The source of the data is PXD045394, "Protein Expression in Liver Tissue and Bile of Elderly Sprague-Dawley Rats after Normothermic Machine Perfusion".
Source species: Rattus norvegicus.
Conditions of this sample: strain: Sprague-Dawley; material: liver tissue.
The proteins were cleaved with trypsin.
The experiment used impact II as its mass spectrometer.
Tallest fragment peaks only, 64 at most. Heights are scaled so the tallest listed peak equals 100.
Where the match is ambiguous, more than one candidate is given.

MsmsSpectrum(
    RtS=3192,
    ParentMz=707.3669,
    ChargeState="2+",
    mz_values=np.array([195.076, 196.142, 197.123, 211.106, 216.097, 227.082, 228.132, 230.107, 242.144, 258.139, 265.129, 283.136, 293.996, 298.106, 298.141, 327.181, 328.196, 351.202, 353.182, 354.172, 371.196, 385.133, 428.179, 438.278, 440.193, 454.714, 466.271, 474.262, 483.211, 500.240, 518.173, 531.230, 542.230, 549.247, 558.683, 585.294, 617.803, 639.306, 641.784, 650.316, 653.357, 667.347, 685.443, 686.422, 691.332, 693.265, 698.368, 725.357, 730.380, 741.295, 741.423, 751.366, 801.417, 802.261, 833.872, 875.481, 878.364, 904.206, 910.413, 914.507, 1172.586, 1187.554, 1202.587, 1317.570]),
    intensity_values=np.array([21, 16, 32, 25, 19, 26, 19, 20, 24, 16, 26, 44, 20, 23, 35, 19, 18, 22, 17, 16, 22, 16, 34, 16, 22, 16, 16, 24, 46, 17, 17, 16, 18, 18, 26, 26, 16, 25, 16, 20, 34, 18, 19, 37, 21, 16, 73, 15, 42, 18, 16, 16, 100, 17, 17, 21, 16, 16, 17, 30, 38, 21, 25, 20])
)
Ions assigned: 474.262 y4, 730.380 y6 +QQ, 801.417 y7 +A, 914.507 y8 +L, 1172.586 y10 +EE, 371.196 b3 +QLE, 500.240 b4 +E, 585.294 y5-NH3, 353.182 b3-H2O, 354.172 b3-NH3, 483.211 b4-NH3, 698.368 p-H2O^2
Candidate peptides:
1) QLEELAQQAIDR | secure
Modifications: none; Theoretical neutral mass: 1412.7260 Da; Mass error: -4.7 ppm; Share of listed intensity explained: 29%; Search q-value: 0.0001; Source protein: Glutathione synthetase (Gss, P46413); Location: 14-25; Observed mass: 1412.719 Da